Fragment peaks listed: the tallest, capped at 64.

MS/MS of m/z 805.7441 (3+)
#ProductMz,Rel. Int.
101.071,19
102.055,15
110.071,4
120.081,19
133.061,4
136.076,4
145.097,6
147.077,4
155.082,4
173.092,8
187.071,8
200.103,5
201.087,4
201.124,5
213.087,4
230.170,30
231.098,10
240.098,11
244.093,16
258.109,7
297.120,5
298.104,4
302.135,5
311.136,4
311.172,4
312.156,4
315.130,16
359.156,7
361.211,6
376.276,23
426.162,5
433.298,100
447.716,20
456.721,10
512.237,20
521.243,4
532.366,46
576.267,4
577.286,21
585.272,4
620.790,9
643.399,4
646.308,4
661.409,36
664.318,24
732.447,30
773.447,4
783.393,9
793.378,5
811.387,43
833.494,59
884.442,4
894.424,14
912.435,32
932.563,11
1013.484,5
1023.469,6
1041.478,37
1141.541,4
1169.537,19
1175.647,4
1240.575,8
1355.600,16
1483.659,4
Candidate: [+229.1629]-MTDSFTEQADQVTAEVGK[+229.1629]
Probability correct: 0.99
Mods: a TMT 6/10/11-plex tag on the N-terminus and a TMT 6/10/11-plex tag on K18 | Chemical formula: C97[13C]8H169N23[15N]2O37S | Theoretical neutral mass: 2414.2041 Da | Explained intensity: 87% | Bond coverage: 16 of 17 | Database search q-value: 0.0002 | From protein: Dihydropteridine reductase (Qdpr, P11348) | Position in protein: 53-70 | Protein's organism: Rattus norvegicus | Observed mass: 2414.210 Da | Residues whose order the peaks leave open: T2-D3
Assignments:
| m/z | ion |
|---|---|
| 101.071 | imm(Q) |
| 102.055 | imm(E) |
| 120.081 | imm(F) |
| 145.097 | int TA-CO |
| 155.082 | int TA-H2O |
| 173.092 | int TA |
| 187.071 | int AD |
| 200.103 | int QA |
| 201.087 | int AE |
| 201.124 | int VT |
| 213.087 | int TE-H2O |
| 230.170 | intact tag |
| 231.098 | int TE |
| 240.098 | int EQ-H2O |
| 244.093 | int DQ |
| 258.109 | int EQ |
| 302.135 | int TAE |
| 315.130 | int QAD |
| 359.156 | int TEQ |
| 361.211 | b1 |
| 376.276 | y1 |
| 433.298 | y2 |
| 532.366 | y3 |
| 577.286 | b3 |
| 643.399 | y4-H2O |
| 646.308 | b4-H2O |
| 661.409 | y4 |
| 664.318 | b4 |
| 732.447 | y5 |
| 783.393 | a5 |
| 793.378 | b5-H2O |
| 811.387 | b5 |
| 833.494 | y6 |
| 884.442 | a6 |
| 894.424 | b6-H2O |
| 912.435 | b6 |
| 932.563 | y7 |
| 1013.484 | a7 |
| 1023.469 | b7-H2O |
| 1041.478 | b7 |
| 1141.541 | a8 |
| 1169.537 | b8 |
| 1175.647 | y9 |
| 1240.575 | b9 |
| 1355.600 | b10 |
| 1483.659 | b11 |

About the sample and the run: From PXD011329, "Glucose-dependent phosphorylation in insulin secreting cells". Material from Rattus norvegicus was analysed. Sample details: strain: INS-1E; material: cell lysate; medium: Krebs-Ringer bicarbonate HEPES buffer; extract: TiO2 phosphopeptide-enriched; multiplexed conditions: high glucose 16.7 mM and low glucose 2.5 mM at 5, 30 and 60 min. Protease used: trypsin. Acquired on LTQ Orbitrap Elite.